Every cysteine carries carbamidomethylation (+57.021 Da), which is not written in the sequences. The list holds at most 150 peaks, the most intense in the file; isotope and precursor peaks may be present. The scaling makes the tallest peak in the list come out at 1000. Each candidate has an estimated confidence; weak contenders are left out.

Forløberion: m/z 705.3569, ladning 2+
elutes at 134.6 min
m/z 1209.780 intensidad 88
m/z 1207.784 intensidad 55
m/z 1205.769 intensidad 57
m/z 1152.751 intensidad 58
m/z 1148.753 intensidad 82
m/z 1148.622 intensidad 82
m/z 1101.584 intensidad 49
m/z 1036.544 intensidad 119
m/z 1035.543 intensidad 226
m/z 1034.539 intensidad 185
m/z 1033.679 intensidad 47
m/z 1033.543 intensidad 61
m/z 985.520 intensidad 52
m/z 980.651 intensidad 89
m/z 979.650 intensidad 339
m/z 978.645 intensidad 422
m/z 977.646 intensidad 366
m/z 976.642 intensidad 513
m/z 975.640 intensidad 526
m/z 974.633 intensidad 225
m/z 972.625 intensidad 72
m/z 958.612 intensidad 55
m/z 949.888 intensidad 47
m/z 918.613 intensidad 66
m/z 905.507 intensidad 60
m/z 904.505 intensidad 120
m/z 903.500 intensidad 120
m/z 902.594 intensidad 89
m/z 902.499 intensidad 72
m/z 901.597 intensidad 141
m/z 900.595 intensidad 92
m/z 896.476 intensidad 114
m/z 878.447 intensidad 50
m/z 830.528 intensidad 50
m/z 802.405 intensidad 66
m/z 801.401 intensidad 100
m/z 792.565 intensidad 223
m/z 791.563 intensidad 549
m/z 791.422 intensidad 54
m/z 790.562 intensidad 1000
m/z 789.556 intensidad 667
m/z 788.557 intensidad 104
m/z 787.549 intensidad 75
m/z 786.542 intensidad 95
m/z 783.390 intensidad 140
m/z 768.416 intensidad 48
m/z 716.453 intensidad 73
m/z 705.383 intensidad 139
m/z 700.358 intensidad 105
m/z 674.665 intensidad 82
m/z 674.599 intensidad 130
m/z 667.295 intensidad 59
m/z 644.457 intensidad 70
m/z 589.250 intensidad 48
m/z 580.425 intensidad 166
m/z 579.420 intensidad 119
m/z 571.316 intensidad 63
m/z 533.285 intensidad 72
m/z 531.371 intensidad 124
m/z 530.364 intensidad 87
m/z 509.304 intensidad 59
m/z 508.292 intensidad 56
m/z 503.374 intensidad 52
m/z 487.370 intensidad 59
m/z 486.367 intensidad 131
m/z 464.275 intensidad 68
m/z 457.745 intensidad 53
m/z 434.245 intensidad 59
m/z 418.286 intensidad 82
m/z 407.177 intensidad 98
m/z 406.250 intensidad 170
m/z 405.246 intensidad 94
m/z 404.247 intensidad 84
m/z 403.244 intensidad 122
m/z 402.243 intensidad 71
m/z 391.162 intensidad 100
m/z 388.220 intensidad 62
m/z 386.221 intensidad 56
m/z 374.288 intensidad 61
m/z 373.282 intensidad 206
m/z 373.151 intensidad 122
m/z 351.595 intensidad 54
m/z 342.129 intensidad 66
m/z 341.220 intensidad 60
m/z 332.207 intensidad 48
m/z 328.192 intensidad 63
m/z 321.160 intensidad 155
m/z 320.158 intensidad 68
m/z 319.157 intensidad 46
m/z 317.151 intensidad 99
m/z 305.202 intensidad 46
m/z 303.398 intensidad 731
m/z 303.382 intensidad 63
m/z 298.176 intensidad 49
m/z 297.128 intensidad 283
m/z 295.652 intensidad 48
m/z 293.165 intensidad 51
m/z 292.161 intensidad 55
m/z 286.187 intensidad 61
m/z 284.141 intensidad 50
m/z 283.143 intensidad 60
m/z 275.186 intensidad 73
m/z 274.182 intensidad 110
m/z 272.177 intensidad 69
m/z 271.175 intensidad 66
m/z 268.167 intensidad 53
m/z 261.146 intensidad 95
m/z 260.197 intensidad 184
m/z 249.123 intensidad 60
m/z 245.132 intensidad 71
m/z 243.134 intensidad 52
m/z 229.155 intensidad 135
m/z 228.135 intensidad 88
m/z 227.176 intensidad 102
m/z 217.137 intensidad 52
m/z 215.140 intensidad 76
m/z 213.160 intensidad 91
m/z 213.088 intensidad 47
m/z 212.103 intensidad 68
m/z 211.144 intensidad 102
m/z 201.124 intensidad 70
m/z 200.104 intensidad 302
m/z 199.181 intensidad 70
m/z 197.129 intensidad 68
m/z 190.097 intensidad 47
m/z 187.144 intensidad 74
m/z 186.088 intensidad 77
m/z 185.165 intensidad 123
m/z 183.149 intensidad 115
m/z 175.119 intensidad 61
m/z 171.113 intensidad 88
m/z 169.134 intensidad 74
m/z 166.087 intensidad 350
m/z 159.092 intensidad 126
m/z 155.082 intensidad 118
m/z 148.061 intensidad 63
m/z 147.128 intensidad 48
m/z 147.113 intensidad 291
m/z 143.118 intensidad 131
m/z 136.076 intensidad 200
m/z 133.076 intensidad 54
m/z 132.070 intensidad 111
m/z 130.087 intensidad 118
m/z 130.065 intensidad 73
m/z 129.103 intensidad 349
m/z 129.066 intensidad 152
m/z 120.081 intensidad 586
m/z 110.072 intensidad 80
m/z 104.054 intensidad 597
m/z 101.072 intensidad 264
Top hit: LVQTEETLAQMF, 90%
Modified residues: none
Chemical formula: C62H100N14O21S
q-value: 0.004
Precursor neutral mass: 1408.699 Da
Cleavage: one end was not made by the enzyme
Order taken from the database: L1-V2, T4-E5, L8-A9
What each peak is:
| m/z | ion |
|---|---|
| 101.07 | imm Q |
| 104.05 | imm M |
| 120.08 | imm F |
| 166.09 | y1 |
| 185.17 | a2 |
| 213.16 | b2 |
| 297.13 | y2 |
| 341.22 | b3 |
| 407.18 | y3-H2O |
| 571.32 | b5 |
| 700.36 | b6 |
| 783.39 | b7-H2O |
| 801.40 | b7 |
| 802.41 | b7 M+1 |
| 896.48 | b8-H2O |
| 985.52 | b9 |

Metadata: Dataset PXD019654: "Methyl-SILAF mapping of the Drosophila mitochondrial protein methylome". Taxon: Drosophila melanogaster. Proteins were cut into peptides with trypsin. Fragmentation was done with HCD.